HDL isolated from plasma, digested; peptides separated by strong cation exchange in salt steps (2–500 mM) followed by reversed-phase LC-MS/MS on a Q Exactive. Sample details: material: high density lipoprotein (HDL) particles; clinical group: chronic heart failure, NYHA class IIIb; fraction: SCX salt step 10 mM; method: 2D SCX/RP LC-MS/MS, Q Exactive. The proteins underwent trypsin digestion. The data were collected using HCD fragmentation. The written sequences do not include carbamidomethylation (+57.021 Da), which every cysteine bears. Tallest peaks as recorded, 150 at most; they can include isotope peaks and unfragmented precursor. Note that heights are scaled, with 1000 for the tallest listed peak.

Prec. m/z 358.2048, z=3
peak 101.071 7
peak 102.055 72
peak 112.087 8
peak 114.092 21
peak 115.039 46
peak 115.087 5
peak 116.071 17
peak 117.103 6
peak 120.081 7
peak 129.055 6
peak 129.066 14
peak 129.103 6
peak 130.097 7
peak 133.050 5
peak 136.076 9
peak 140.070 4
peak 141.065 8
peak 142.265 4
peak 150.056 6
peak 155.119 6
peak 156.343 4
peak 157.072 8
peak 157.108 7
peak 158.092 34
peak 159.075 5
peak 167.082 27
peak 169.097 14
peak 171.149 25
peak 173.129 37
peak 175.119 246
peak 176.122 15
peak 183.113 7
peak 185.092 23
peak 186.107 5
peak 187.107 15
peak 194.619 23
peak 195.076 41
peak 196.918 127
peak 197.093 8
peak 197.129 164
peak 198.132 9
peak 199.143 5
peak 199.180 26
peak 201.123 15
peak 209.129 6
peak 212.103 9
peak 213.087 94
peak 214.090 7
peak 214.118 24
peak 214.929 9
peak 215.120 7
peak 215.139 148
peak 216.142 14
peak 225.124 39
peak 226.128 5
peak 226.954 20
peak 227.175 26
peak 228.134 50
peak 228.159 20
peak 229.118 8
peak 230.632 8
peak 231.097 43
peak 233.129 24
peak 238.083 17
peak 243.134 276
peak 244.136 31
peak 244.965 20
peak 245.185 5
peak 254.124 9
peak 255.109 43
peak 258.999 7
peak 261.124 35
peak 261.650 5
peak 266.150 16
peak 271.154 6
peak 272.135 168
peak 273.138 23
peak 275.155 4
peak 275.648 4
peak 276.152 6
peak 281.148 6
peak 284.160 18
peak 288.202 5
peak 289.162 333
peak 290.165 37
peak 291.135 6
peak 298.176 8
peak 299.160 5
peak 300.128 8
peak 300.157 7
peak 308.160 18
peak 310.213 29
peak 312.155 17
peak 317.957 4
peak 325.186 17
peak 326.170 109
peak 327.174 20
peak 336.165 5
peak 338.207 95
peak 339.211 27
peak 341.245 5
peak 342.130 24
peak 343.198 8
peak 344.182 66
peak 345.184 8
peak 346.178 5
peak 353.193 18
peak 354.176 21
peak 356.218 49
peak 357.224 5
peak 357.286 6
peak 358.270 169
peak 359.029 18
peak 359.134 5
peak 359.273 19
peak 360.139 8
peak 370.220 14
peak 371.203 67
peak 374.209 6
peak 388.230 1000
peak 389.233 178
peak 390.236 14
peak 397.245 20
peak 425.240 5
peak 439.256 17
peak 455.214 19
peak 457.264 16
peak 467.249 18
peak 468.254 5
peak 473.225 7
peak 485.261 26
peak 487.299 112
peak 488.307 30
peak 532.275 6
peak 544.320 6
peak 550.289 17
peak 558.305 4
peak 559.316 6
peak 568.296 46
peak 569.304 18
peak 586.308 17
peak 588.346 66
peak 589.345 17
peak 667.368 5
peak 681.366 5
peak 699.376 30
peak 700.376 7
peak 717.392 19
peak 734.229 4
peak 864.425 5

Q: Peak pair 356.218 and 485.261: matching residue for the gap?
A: Observed 129.043, residue mass 129.043, matched to glutamate (E).

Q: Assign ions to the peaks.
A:
- y1, 175.119
- y2, 289.162
- y3, 388.230
- y3(2+), 194.619
- y4, 487.299
- y5, 588.346
- y6, 717.392
- b2, 243.134
- b3, 356.218
- b4, 485.261
- b5, 586.308
- y1-H2O, 157.108
- y1-NH3, 158.092
- y2-H2O, 271.154
- y2-NH3, 272.135
- y3-H2O, 370.220
- y3-NH3, 371.203
- y3-NH3(2+), 186.107
- y6-H2O, 699.376
- b2-H2O, 225.124
- b3-H2O, 338.207
- b4-H2O, 467.249
- b5-H2O, 568.296
- b6-H2O, 667.368
- a1, 102.055
- a2, 215.139
- a4, 457.264
- internal-VV-CO, 171.149
- internal-TV-CO, 173.129
- internal-TV-H2O, 183.113
- internal-VV, 199.143
- internal-LL-CO, 199.180
- internal-TV, 201.123
- internal-ET-H2O, 213.087
- internal-VN, 214.118
- internal-LL, 227.175
- internal-ET, 231.097
- internal-LET-H2O, 326.170
- internal-LET, 344.182
- imm. R-NH3, 112.087
- y1+i, 176.122
- internal-ET-H2O+i, 214.090
- internal-VN+i, 215.120
- a2+i, 216.142
- b2-H2O+i, 226.128
- b2+i, 244.136
- y2-NH3+i, 273.138
- y2+i, 290.165
- internal-LET-H2O+i, 327.174
- b3-H2O+i, 339.211
- internal-LET+i, 345.184
- b3+i, 357.224
- y3+i, 389.233
- y3+2i, 390.236
- b4-H2O+i, 468.254
- b5-H2O+i, 569.304
- y5+i, 589.345
- y6-H2O+i, 700.376

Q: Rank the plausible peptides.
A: ELLETVVNR - 99%

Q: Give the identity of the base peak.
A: The signal at m/z 388.230 corresponds to y3, namely the last 3 residues (VNR), charge 1+.

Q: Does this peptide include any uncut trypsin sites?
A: Count: 0.